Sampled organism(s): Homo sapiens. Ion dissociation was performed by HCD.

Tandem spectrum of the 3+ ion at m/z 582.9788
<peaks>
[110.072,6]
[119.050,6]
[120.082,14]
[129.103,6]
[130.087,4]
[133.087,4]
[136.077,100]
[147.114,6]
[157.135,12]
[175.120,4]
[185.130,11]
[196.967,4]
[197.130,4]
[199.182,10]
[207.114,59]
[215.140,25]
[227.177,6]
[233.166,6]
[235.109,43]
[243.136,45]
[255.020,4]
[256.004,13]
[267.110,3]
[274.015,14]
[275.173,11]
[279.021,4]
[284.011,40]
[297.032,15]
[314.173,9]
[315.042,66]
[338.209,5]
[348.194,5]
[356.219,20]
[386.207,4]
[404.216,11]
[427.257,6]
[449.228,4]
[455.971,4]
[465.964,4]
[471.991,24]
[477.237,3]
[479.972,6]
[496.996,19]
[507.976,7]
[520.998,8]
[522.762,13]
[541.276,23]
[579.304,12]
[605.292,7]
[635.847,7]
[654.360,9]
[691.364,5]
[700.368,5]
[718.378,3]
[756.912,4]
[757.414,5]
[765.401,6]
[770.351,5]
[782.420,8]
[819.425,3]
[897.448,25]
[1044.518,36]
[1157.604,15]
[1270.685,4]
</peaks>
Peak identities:
* 136.077 = imm(Y)
* 207.114 = a2
* 243.136 = int. LE
* 235.109 = b2
* 1044.518 = y9
* 215.140 = int. LE-CO
* 897.448 = y8
* 541.276 = y5
* 356.219 = int. LEL
* 1157.604 = y10
* 120.082 = imm(F)
* 522.762 = y9++
* 157.135 = int. AL-CO
* 579.304 = y10++
* 404.216 = y4
* 275.173 = y3
* 185.130 = int. AL
* 199.182 = int. LL-CO
* 654.360 = y6
* 314.173 = int. ALE
* 782.420 = y7
* 635.847 = y11++
* 427.257 = int. ALEL
* 227.177 = int. LL
* 110.072 = imm(H)
* 129.103 = y1-H2O
* 147.114 = y1
* 700.368 = y12++
* 348.194 = b3
* 338.209 = int. LEL-H2O
* 757.414 = y13++ isotope
* 691.364 = y12-H2O++
* 1270.685 = y11
* 449.228 = y8++
* 756.912 = y13++
* 130.087 = y1-NH3
* 386.207 = y4-H2O
* 477.237 = b4
* 267.110 = int. HE
Candidates, best first: {"YALELLFDQLHEGAK": "99%"}
Calculated monoisotopic mass: 1745.8988 Da; From protein: Protein-L-isoaspartate(D-aspartate) O-methyltransferase (PCMT1, P22061); Protein's organism: Homo sapiens; Neutral mass: 1745.915 Da; Residues whose order the peaks leave open: Y1-A2, G13-A14